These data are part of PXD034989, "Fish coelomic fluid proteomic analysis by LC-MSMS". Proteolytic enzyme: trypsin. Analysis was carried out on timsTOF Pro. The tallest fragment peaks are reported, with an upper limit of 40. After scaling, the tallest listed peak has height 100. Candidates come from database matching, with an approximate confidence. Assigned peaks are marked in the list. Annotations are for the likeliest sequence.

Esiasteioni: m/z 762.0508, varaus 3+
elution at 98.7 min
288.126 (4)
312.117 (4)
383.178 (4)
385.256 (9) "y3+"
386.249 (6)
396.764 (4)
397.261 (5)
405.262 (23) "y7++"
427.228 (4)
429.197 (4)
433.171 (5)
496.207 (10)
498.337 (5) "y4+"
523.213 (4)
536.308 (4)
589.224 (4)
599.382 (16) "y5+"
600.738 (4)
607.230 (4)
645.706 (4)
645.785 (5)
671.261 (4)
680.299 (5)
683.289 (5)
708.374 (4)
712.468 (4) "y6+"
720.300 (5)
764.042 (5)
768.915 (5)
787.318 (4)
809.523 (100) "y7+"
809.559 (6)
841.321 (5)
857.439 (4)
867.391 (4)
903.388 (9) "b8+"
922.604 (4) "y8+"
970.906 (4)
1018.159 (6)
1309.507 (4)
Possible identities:
- DASFTSFFSEDQLPLTLPLR	0.90
Modified residues: none; Molecular formula: C105H158N24O33; Theoretical neutral mass: 2283.1423 Da; Precursor error: -5.1 ppm; Intensity explained: 54%; Bonds covered: 7 of 19; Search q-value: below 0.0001; Residues whose order the peaks leave open: D1-F8, S9-Q12, P18-R20